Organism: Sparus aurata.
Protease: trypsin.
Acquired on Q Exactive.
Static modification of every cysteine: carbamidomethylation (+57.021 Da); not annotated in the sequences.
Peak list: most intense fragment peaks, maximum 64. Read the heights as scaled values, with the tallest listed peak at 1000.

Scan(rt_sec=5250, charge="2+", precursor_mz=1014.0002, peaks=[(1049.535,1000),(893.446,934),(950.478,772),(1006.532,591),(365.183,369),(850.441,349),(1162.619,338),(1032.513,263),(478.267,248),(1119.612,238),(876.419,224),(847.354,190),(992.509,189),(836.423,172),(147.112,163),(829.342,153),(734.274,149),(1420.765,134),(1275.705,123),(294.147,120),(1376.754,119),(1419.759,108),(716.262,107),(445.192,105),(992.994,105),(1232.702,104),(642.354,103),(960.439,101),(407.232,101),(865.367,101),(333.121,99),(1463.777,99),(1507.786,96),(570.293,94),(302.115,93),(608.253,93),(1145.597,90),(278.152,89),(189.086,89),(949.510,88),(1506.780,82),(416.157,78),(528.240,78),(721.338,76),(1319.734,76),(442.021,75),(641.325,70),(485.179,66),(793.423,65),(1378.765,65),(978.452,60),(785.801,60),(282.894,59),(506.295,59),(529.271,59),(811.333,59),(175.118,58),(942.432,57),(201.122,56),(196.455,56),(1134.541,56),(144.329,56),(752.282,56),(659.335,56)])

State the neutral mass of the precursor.
Taking the proton mass 1.00728 off the m/z and then multiplying by 2 gives 2025.986 Da.

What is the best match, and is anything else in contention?
TSMGGSSGSLIGVGGGSR[Deamidated]ISMK, 90%

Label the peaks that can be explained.
147.112 y1 +K
278.152 y2 +M
365.183 y3 +S
478.267 y4 +I
836.423 y8
893.446 y9 +G
992.509 y10 +V
1049.535 y11 +G
1162.619 y12 +I
1275.705 y13 +L
1419.759 y15 +GS
1506.780 y16 +S
189.086 b2 +TS
752.282 b9
865.367 b10 +L
978.452 b11 +I
1134.541 b13 +GV
876.419 y9-NH3
1032.513 y11-NH3
1145.597 y12-NH3
302.115 b3-H2O
416.157 b5-H2O
734.274 b9-H2O
847.354 b10-H2O
960.439 b11-H2O
201.122 internal SL
333.121 internal SMGG
1420.765 y15 isotope
1507.786 y16 isotope

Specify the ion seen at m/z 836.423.
Ion: y8. m/z: 836.423. Corresponds to the last 8 residues (GGSRISMK), charge 1+.

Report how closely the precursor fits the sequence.
Calc. m/z 1013.9984, error +1.7 ppm.

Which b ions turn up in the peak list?
b2, b9, b10, b11 and b13.

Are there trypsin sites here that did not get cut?
Zero.